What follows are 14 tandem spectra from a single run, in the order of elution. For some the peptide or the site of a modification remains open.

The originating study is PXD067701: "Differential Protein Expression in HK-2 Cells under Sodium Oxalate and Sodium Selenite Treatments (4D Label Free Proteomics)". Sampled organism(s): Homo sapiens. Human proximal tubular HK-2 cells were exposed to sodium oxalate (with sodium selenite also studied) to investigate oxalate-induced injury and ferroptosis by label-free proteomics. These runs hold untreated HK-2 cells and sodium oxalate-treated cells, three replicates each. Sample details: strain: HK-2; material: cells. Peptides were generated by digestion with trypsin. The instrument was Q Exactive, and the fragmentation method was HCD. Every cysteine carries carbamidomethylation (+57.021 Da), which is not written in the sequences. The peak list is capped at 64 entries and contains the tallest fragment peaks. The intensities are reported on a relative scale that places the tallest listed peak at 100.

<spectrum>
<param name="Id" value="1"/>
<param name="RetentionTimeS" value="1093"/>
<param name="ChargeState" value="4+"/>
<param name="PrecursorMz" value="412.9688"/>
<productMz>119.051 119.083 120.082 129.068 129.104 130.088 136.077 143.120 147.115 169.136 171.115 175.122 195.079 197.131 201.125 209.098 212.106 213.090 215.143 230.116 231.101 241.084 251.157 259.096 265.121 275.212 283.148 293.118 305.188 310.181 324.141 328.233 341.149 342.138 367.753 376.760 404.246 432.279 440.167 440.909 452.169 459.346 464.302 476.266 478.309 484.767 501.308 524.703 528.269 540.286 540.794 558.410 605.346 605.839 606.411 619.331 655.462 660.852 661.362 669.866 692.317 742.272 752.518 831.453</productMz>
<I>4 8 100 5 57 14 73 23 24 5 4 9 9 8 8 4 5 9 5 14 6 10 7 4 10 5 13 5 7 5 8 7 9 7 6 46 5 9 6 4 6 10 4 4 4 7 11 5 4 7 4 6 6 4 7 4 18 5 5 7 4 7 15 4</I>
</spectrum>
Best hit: FYELQHSDKPVGTK, highly likely
Labelled peaks:
120.082,F immonium
129.104,y1-18
130.088,y1-17
136.077,Y immonium
147.115,y1
251.157,y5^2+
283.148,a2
305.188,y3
484.767,y9^2+
501.308,y5
540.286,y10-17^2+
605.346,y11^2+
660.852,y12-18^2+
669.866,y12^2+
831.453,y8

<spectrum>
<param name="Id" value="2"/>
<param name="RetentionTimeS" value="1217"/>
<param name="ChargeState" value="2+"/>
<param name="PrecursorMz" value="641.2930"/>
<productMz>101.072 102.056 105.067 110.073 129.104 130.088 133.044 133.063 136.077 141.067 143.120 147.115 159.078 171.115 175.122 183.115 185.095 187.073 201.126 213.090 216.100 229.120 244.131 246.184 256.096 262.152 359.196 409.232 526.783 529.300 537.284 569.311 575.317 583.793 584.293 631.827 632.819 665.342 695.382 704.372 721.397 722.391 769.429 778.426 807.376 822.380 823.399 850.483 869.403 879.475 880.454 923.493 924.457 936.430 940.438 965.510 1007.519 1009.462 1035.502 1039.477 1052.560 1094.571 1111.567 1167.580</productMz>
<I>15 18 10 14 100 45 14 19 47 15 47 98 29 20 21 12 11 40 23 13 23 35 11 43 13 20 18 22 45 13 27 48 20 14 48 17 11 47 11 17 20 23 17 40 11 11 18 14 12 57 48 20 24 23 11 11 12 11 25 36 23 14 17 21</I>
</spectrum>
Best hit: DPEADSEYLSR, more likely than not
Labelled peaks:
102.056,E immonium
136.077,Y immonium
175.122,y1
185.095,a2
213.090,b2
262.152,y2
869.403,y7
940.438,y8

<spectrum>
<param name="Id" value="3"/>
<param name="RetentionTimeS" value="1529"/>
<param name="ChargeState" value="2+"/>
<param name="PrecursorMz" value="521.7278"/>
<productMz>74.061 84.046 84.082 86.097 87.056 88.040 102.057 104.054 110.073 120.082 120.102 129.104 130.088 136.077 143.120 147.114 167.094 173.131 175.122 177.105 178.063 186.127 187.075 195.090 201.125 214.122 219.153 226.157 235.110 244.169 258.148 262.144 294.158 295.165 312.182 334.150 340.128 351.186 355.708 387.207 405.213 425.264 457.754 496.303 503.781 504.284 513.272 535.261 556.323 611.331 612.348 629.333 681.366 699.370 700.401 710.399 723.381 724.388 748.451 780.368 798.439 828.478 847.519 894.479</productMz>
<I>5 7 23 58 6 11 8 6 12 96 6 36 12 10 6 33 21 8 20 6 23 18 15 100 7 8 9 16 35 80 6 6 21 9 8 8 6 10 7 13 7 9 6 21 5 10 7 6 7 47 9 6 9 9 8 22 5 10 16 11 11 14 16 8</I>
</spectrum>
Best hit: unidentified

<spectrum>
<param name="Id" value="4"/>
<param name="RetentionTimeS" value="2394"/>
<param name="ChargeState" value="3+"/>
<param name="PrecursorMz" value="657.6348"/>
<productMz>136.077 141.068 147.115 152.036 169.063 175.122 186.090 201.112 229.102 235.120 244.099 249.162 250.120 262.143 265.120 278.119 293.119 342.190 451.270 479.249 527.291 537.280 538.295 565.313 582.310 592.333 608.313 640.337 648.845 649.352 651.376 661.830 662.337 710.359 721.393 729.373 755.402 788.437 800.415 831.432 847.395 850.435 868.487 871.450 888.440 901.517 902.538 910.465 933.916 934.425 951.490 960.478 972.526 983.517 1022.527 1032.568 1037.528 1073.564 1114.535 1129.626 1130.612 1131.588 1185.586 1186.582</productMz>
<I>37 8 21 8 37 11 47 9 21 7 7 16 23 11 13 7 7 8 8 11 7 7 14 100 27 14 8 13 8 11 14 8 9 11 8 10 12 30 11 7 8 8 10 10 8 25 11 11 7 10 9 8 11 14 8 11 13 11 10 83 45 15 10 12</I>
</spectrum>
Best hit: NYNCPHANEAAFPFYR, almost certain
Labelled peaks:
136.077,Y immonium
175.122,y1
250.120,a2
278.119,b2
582.310,y4
661.830,y11^2+
662.337,y11^2+ isotope
710.359,y12^2+
729.373,y5
800.415,y6
847.395,y14^2+
871.450,y7
1114.535,y9
1185.586,y10
1186.582,y10 isotope

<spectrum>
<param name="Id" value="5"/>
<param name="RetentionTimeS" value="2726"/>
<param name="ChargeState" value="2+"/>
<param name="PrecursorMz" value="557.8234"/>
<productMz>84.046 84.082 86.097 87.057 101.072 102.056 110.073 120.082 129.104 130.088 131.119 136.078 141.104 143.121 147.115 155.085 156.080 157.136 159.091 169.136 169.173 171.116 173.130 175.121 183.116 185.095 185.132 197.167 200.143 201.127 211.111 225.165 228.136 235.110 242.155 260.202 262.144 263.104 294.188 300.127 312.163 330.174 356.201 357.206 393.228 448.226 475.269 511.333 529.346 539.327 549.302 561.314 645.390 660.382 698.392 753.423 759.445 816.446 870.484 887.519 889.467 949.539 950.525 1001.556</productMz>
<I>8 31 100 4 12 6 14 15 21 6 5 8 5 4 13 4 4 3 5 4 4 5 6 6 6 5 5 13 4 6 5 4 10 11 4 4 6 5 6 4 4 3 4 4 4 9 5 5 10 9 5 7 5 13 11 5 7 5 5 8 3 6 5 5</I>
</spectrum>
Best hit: LNQVVLWDK, almost certain
Labelled peaks:
84.046,Q-17 immonium
84.082,K-17 immonium
86.097,L/I immonium
87.057,N immonium
101.072,Q immonium
129.104,y1-18
130.088,y1-17
147.115,y1
159.091,W immonium
200.143,a2
211.111,b2-17
228.136,b2
262.144,y2
356.201,b3
448.226,y3
561.314,y4
660.382,y5
759.445,y6
870.484,y7-17
887.519,y7
950.525,b8-18
1001.556,y8

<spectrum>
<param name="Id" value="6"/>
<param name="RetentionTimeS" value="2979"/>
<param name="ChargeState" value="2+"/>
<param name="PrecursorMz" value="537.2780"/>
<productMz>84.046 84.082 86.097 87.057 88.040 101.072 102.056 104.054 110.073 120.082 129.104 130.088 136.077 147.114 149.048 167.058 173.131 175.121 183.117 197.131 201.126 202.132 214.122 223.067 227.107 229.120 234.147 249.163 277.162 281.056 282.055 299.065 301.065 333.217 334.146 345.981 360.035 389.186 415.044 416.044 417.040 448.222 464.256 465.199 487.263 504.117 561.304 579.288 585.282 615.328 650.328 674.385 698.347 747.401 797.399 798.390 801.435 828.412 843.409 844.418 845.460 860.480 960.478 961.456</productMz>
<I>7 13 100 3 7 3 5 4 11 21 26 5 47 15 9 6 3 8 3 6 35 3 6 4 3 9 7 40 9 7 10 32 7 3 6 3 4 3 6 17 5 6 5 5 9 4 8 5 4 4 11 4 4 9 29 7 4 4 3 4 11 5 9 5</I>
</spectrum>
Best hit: IYFADMVSK, almost certain
Labelled peaks:
84.082,K-17 immonium
86.097,L/I immonium
88.040,D immonium
104.054,M immonium
120.082,F immonium
129.104,y1-18
130.088,y1-17
136.077,Y immonium
147.114,y1
234.147,y2
249.163,a2
277.162,b2
333.217,y3
334.146,FAD internal
464.256,y4
579.288,y5
650.328,y6
797.399,y7

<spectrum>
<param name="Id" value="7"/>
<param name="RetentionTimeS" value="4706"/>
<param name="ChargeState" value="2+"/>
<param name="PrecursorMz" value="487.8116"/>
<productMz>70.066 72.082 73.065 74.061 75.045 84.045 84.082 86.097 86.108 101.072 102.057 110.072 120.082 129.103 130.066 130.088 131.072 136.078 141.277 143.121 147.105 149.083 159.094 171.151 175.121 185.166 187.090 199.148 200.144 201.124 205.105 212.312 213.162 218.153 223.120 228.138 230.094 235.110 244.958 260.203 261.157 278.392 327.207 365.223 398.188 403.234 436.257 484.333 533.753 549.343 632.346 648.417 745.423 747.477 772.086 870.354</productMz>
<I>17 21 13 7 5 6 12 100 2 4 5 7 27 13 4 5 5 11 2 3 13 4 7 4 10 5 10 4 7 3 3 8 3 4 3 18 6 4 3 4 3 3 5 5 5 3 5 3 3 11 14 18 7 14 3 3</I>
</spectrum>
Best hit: GGIVVLAFAK, almost certain
Labelled peaks:
72.082,V immonium
84.082,K-17 immonium
86.097,L/I immonium
120.082,F immonium
129.103,y1-18
130.088,y1-17
171.151,VV-28 internal
185.166,IV-28 internal
199.148,VV internal
200.144,a3
201.124,y2-17
213.162,IV internal
218.153,y2
228.138,b3
327.207,b4
365.223,y3
436.257,y4
549.343,y5
648.417,y6
747.477,y7

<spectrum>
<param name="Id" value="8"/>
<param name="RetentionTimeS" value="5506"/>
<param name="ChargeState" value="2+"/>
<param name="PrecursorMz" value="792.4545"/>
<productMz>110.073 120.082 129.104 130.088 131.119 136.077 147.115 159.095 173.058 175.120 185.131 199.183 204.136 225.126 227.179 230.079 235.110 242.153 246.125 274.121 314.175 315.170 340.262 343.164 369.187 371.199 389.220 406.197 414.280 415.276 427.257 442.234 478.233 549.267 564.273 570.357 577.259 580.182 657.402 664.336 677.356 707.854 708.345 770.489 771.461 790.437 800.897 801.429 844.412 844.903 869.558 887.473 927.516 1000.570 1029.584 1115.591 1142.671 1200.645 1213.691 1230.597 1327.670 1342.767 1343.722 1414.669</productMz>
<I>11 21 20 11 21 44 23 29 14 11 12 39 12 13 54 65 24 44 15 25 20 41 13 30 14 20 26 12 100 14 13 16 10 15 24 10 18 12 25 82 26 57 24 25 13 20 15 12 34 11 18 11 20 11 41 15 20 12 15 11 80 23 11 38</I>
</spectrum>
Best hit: LQEALCVISGVPGLK, almost certain
Labelled peaks:
129.104,y1-18
130.088,y1-17
147.115,y1
225.126,b2-17
242.153,b2
371.199,b3
414.280,y4
442.234,b4
570.357,y6
657.402,y7
770.489,y8
869.558,y9
927.516,b8
1029.584,y10
1142.671,y11
1213.691,y12
1342.767,y13

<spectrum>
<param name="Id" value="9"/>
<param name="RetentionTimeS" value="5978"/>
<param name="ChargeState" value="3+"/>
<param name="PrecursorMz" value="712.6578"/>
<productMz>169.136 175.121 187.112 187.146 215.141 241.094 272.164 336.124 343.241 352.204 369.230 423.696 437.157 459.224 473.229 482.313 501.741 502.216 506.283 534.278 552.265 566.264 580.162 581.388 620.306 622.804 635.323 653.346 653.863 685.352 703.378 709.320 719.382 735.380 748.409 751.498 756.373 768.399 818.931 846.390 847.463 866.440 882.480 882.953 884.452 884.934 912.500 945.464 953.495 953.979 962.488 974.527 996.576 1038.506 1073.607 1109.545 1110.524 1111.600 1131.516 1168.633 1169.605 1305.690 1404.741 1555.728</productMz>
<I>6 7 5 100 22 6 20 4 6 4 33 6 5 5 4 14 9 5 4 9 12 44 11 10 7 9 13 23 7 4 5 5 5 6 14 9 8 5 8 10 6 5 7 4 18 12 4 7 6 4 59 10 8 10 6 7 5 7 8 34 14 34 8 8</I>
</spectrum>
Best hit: SSSEVGYDAMAGDFVNMVEK, more likely than not
Labelled peaks:
620.306,y5
719.382,y6
866.440,y7
1038.506,y9
1109.545,y10

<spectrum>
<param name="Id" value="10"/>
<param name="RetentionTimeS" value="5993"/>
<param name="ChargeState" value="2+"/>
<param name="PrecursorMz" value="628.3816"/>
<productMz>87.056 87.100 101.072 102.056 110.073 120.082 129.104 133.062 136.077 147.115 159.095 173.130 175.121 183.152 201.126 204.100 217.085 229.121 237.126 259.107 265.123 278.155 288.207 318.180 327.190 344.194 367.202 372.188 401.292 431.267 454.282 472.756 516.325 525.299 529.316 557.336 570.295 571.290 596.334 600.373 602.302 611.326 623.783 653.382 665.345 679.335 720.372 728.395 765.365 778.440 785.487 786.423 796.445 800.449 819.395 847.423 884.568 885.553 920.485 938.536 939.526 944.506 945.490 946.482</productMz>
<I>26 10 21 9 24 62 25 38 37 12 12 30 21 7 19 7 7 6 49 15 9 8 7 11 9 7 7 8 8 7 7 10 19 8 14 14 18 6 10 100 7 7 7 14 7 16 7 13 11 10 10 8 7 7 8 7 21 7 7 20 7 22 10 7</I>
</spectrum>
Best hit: GSNIVQLLIGNK, more likely than not
Labelled peaks:
87.056,N immonium
101.072,Q immonium
129.104,y1-18
147.115,y1
259.107,b3
318.180,y3
344.194,a4
372.188,b4
431.267,y4
785.487,y7
884.568,y8

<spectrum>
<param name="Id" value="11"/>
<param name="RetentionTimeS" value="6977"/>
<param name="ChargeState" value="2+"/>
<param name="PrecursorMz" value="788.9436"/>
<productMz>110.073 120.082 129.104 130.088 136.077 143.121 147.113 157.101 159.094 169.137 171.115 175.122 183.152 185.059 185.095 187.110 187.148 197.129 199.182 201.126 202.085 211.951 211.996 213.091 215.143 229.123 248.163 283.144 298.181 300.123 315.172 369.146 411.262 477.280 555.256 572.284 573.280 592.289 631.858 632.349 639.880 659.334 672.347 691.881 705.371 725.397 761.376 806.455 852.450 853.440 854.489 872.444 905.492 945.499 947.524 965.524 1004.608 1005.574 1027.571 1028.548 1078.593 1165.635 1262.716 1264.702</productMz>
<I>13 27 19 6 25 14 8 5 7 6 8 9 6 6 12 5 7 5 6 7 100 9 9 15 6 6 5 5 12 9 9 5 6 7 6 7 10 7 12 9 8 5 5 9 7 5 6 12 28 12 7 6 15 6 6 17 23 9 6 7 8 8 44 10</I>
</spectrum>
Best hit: SNIPSLIFLDATTGK, almost certain
Labelled peaks:
120.082,F immonium
129.104,y1-18
130.088,y1-17
147.113,y1
185.059,b2-17
185.095,PS internal
187.110,y2-17
201.126,SL internal
202.085,b2
315.172,b3
411.262,IPSL internal
592.289,y6
631.858,y12^2+
705.371,y7
852.450,y8
854.489,b8-18
947.524,y9-18
965.524,y9
1165.635,y11
1262.716,y12

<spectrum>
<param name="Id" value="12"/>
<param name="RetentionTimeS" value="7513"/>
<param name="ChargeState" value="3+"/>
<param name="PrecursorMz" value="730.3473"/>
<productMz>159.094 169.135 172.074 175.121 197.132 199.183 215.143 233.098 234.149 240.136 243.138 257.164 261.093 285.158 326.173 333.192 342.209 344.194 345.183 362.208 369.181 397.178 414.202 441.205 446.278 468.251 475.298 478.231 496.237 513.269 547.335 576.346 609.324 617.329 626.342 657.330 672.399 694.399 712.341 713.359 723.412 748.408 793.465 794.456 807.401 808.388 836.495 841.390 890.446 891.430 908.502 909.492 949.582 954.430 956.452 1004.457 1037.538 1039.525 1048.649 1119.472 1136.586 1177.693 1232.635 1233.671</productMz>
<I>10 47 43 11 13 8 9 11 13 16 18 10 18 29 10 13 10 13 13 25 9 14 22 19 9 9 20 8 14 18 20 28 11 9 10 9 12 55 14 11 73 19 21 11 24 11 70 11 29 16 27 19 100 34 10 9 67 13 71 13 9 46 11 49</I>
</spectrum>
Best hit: FPLSPDWQVDYESYTWR, highly likely
Labelled peaks:
159.094,W immonium
175.121,y1
657.330,b6
712.341,y5
841.390,y6
954.430,b8-17
1004.457,y7
1119.472,y8

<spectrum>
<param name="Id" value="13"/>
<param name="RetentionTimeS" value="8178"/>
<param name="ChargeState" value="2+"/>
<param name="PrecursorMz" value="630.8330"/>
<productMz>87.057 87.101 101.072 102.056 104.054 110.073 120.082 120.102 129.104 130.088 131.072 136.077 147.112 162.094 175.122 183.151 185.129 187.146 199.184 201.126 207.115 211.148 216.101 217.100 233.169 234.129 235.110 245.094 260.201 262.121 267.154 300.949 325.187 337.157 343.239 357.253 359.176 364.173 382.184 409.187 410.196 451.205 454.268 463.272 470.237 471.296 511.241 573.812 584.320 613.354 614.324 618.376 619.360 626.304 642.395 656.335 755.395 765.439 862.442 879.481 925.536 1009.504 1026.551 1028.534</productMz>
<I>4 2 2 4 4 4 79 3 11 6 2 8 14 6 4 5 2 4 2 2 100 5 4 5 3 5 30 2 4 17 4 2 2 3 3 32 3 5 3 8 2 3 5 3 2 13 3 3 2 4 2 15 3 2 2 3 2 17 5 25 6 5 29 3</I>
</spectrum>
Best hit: SFFNFFNPLK, almost certain
Labelled peaks:
87.057,N immonium
120.082,F immonium
129.104,y1-18
130.088,y1-17
147.112,y1
183.151,PL-28 internal
207.115,a2
211.148,PL internal
217.100,b2-18
235.110,b2
260.201,y2
262.121,FN internal
357.253,y3
359.176,FNP internal
364.173,b3-18
382.184,b3
454.268,y4-17
471.296,y4
765.439,y6
879.481,y7
1026.551,y8

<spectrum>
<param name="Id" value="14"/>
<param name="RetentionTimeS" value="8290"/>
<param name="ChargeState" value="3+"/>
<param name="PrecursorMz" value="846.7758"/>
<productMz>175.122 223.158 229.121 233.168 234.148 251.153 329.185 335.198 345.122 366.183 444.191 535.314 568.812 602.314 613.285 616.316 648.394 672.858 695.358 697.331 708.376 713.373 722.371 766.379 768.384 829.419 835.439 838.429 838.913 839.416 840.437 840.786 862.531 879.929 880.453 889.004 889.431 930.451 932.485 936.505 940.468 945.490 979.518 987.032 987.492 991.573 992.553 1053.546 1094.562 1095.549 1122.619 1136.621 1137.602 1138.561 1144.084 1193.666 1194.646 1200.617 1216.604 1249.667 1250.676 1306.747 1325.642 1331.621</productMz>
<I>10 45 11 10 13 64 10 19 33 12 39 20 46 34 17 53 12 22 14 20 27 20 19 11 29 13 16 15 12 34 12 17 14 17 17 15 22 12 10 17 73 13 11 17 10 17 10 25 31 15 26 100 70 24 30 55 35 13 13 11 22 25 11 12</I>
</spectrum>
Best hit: no confident match